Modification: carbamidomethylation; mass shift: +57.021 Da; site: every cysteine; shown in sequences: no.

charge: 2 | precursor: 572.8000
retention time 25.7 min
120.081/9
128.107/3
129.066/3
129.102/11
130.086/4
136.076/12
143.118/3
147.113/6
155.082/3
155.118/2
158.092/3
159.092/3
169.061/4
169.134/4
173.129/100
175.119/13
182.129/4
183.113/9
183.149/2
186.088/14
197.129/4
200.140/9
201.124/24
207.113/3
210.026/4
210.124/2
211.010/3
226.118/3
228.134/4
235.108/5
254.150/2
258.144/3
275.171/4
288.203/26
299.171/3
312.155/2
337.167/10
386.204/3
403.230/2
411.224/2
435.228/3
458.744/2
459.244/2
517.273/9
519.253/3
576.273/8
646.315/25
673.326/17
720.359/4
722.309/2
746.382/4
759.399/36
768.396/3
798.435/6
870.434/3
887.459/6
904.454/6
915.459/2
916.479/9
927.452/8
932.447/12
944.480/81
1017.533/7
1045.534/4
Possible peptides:
1. SIGQLENDLR - 0.99
PTMs: none | Elemental formula: C47H81N15O18 | Monoisotopic mass: 1143.5884 Da | Intensity explained: 63% | Bonds covered: 8 of 9 | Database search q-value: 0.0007 | Protein: Alpha-internexin (INA, Q16352) | Position in protein: 357-366 | Species: Homo sapiens | Peptide ends: one end was not made by the enzyme | Residues whose order the peaks leave open: S1-I2
Annotated peaks: a2 = 173.129, y8 = 944.480, y6 = 759.399, y2 = 288.203, y5 = 646.315, b2 = 201.124, int(GQ) = 186.088, y1 = 175.119, b2-H2O = 183.113, y4 = 517.273, y8-NH3 = 927.452, y7 = 887.459, b3 = 258.144, int(IGQ) = 299.171, y7-NH3 = 870.434, y1-NH3 = 158.092, y7-H2O++ = 435.228, b4 = 386.204, y3 = 403.230

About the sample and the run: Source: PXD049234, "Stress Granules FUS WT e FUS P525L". Sample source (organism): Homo sapiens. The study characterises the protein content of stress granules in a neural human cell model carrying wild-type FUS or the ALS-linked FUS P525L mutant. Stress granules induced by arsenite were immunoprecipitated through GFP-tagged G3BP1, with beads-only controls, in triplicate. The sample was digested using trypsin. Fragmentation: HCD; instrument: Orbitrap Exploris 480.